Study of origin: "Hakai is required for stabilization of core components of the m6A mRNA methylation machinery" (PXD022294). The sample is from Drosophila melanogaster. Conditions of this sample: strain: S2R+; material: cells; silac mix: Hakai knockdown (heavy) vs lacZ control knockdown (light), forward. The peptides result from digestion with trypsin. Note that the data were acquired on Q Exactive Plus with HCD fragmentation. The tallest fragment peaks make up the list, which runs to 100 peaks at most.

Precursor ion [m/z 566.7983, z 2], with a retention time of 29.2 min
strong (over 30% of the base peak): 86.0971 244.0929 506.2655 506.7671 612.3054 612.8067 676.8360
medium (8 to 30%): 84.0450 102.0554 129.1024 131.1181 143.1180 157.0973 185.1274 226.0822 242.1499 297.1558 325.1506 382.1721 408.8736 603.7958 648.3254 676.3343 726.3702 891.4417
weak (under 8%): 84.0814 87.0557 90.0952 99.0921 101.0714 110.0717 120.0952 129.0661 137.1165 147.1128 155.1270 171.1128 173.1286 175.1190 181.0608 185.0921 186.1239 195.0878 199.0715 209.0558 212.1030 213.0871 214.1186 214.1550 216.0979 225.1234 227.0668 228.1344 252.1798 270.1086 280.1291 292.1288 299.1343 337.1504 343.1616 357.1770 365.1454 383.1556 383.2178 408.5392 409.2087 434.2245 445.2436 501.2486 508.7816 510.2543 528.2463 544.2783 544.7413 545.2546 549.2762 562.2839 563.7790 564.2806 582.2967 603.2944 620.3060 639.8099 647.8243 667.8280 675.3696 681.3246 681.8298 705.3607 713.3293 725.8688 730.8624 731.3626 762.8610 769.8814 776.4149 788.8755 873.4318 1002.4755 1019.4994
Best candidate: IQDTIQGTEK
Confidence: secure
Other contenders: none in contention
Monoisotopic mass: 1131.5772 Da | Error: +4.3 ppm | Cleavages seen: 7 of 9 | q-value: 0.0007 | From protein: Rho GTPase-activating protein 92B (RhoGAP92B, Q9VDS5) | Protein's organism: Drosophila melanogaster
Identified fragments: {"84.0450": "imm. E-H2O", "84.0814": "imm. K-NH3", "86.0971": "imm. L/I", "101.0714": "imm. Q", "102.0554": "imm. E", "129.1024": "y1-H2O+", "147.1128": "y1+", "214.1550": "a2+", "225.1234": "b2-NH3+", "242.1499": "b2+", "357.1770": "b3+", "434.2245": "y4+", "501.2486": "y9-H2O++", "510.2543": "y9++", "544.2783": "y5-H2O+", "545.2546": "y5-NH3+", "562.2839": "y5+", "675.3696": "y6+", "776.4149": "y7+", "873.4318": "y8-H2O+", "891.4417": "y8+", "1002.4755": "y9-NH3+", "1019.4994": "y9+"}